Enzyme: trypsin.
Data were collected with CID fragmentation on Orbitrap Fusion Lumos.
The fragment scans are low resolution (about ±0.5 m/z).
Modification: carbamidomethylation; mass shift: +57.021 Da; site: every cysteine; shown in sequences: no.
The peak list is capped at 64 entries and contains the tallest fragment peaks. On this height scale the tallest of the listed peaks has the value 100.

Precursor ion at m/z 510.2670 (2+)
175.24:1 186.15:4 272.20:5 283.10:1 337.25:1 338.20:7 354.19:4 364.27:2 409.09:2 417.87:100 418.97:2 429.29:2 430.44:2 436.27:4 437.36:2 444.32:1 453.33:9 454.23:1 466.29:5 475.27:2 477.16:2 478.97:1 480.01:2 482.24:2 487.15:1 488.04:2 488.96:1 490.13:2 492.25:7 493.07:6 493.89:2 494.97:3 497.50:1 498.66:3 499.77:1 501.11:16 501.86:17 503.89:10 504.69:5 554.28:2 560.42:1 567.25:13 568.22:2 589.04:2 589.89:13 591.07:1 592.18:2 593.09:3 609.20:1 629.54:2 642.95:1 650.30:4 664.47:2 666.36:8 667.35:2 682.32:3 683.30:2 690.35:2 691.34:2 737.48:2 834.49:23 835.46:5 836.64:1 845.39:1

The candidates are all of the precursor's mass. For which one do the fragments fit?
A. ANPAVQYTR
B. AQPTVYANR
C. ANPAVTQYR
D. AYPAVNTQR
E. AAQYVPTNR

Answer: C
b and y ion matches: 11 for A, 3 for B, 15 for C, 3 for D and 3 for E.

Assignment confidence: 99%
Matched peaks: 186.15 = b2, 338.20 = y2, 354.19 = b4, 417.87 = y7^2, 436.27 = b5-NH3, 453.33 = b5, 454.23 = b5 iso1, 466.29 = y3, 501.11 = p-H2O^2, 567.25 = y4, 568.22 = y4 iso1, 666.36 = y5, 667.35 = y5 iso1, 682.32 = b7, 683.30 = b7 iso1, 834.49 = y7, 835.46 = y7 iso1